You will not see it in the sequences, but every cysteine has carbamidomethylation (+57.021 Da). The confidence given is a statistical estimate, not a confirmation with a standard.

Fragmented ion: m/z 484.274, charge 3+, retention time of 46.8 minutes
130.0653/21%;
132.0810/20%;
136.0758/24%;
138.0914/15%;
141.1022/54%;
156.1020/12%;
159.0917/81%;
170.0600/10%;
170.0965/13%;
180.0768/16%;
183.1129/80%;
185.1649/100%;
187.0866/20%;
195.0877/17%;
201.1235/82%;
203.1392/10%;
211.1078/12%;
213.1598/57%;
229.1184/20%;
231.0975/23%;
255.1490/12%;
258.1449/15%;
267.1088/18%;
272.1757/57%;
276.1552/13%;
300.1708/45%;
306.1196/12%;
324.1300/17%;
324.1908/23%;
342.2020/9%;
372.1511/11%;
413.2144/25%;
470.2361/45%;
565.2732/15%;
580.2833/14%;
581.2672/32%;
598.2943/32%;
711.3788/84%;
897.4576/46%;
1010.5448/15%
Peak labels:
276.1552 y2
413.2144 y3
470.2361 y4
598.2943 y5
711.3788 y6
897.4576 y7
1010.5448 y8
229.1184 b2
342.2020 b3
258.1449 y2-18
580.2833 y5-18
581.2672 y5-17
211.1078 b2-18
324.1908 b3-18
201.1235 a2
185.1649 VL-28 internal
195.0877 GH internal
213.1598 VL internal
267.1088 HE internal
272.1757 LW-28 internal
300.1708 LW internal
306.1196 GHE-18 internal
324.1300 GHE internal
159.0917 immonium W
What it could be:
  EVLVLWLQGHEK - high, 99%
Mods: none | Monoisotopic mass: 1449.7980 Da | Backbone bonds with an ion: 9 of 11 | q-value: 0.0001 | Order not fixed by the main ion series: E1-V2, E11-K12

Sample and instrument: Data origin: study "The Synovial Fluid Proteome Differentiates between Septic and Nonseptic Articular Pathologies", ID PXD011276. Biological source: Equus caballus. Conditions of this sample: material: synovial fluid; health: healthy; collection: post mortem, abattoir; extract: ProteoMiner low-abundance protein enrichment, on-bead tryptic digest. The protease used was trypsin. Spectrometer: Q Exactive.